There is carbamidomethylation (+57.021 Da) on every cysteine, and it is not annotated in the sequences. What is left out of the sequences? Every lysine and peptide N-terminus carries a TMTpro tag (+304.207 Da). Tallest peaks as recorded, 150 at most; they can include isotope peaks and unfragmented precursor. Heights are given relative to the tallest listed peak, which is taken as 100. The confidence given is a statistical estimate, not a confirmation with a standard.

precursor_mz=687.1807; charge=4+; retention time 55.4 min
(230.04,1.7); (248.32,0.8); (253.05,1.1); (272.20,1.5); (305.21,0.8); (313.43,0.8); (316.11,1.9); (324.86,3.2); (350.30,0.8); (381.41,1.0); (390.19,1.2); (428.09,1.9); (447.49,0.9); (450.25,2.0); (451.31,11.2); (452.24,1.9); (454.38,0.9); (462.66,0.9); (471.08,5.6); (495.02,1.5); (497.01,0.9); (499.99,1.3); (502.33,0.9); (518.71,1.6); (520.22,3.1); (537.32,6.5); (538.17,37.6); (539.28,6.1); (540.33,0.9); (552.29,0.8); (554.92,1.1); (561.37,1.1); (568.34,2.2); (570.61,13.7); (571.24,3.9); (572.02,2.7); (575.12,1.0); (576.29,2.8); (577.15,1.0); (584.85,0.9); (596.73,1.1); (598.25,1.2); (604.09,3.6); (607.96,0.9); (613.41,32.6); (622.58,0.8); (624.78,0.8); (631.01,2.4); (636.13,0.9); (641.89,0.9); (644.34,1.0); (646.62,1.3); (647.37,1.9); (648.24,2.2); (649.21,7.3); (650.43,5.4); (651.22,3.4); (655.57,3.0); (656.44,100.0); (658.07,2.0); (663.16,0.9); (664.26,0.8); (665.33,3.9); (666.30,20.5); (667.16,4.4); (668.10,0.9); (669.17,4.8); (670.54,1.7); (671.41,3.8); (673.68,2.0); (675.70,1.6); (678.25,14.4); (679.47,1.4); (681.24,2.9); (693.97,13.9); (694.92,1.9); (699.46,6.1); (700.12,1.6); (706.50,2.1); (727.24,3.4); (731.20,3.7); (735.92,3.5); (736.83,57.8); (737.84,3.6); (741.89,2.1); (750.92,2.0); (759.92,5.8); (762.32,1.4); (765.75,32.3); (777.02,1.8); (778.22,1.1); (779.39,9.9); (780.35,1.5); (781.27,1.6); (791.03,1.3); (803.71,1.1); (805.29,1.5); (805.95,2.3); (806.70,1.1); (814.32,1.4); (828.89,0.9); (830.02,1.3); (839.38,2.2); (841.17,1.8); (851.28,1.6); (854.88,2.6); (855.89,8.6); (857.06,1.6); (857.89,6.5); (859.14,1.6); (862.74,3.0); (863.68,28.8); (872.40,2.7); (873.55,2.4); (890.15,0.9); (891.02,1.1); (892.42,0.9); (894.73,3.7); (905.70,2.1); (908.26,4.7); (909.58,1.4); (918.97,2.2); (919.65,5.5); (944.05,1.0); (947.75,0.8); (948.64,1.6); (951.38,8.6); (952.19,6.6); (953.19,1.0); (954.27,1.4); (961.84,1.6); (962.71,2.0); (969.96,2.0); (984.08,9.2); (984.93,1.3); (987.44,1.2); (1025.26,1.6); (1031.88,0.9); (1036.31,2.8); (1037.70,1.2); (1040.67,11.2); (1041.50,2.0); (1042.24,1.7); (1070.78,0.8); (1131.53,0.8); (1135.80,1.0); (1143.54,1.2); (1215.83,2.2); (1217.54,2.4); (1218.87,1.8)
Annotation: 451.31 [y1], 452.24 [y1+i], 520.22 [y2-H2O], 538.17 [y2], 539.28 [y2+i], 568.34 [y7²⁺], 570.61 [b7³⁺], 613.41 [b8³⁺], 656.44 [b9³⁺], 666.30 [y3], 667.16 [y3+i], 693.97 [b10³⁺], 736.83 [b11³⁺], 765.75 [b12³⁺], 779.39 [y4], 780.35 [y4+i], 805.95 [b6²⁺], 855.89 [b7²⁺], 919.65 [b8²⁺], 984.08 [b9²⁺], 1040.67 [b10²⁺]
Sequence: KKLEAQVQELQSK
Conf.: 99%
Runners-up: n/a
Modified residues: only the fixed ones
Molecular formula: C98[13C]28H217N23[15N]8O34
Precursor mass error: +1.1 ppm
Backbone bonds with an ion: 7 of 12
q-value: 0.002
Protein: Myosin-11 (MYH11, P35749)
Location: 1255-1267
Organism: Homo sapiens
Measured neutral mass: 2744.694 Da

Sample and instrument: Sample species: Homo sapiens. The peptides come from proteins digested with trypsin. MS2 spectra: CID, acquired on Orbitrap Fusion Lumos. MS2 resolution: low (0.5 m/z tolerance).